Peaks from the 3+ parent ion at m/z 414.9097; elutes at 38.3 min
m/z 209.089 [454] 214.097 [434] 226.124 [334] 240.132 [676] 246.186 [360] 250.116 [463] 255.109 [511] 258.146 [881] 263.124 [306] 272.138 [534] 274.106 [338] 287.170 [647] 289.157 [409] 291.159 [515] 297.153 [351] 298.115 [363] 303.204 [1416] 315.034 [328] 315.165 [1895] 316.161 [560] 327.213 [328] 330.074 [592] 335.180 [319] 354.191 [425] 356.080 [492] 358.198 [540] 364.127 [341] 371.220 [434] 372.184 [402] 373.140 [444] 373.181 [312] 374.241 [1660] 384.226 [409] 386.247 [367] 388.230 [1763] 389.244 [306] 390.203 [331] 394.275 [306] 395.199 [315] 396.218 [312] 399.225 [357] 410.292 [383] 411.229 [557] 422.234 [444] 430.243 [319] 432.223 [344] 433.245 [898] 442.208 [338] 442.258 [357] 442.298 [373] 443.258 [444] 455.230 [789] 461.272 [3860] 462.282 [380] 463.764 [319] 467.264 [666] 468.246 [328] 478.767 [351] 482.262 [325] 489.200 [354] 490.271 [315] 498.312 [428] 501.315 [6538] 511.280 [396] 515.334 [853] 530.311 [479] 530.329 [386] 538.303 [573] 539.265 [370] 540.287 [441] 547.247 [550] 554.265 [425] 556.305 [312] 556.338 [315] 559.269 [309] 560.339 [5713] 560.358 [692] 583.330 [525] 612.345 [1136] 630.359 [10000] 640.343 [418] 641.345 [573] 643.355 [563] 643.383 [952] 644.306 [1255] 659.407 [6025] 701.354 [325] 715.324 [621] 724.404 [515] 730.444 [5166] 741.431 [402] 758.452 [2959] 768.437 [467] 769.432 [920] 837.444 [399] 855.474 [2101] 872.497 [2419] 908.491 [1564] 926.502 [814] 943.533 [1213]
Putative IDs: {"SVLANKEIVNR": 0.99}
Mass error: -1.5 ppm
Matched intensity: 34%
Bond coverage: 6 of 10
Organism: Schizosaccharomyces pombe
Stretches of unproven order: S1-L3, V9-R11
Fragment assignments:
y3 388.230
y4 501.315
y5 630.359
y6 758.452
y7 872.497
y8 943.533
y2-NH3 272.138
y5-H2O 612.345
y6-NH3 741.431
y6-NH3²⁺ 371.220
y7-NH3 855.474
y8-NH3 926.502
b5-H2O 467.264
b5-NH3 468.246
b7-H2O 724.404
Probably mixed in: VAVVSAGVK, charge 2, m/z 415.26; its peaks: y3 303.204, y4 374.241, y5 461.272, y6 560.339, y7 659.407, y8 730.444

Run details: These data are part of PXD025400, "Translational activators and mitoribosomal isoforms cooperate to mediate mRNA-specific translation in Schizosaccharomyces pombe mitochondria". Origin (species): Schizosaccharomyces pombe 927. Experimental condition: material: mitochondria; extract: anti-cMyc immunoprecipitate. Digestion: trypsin. Source instrument: timsTOF Pro.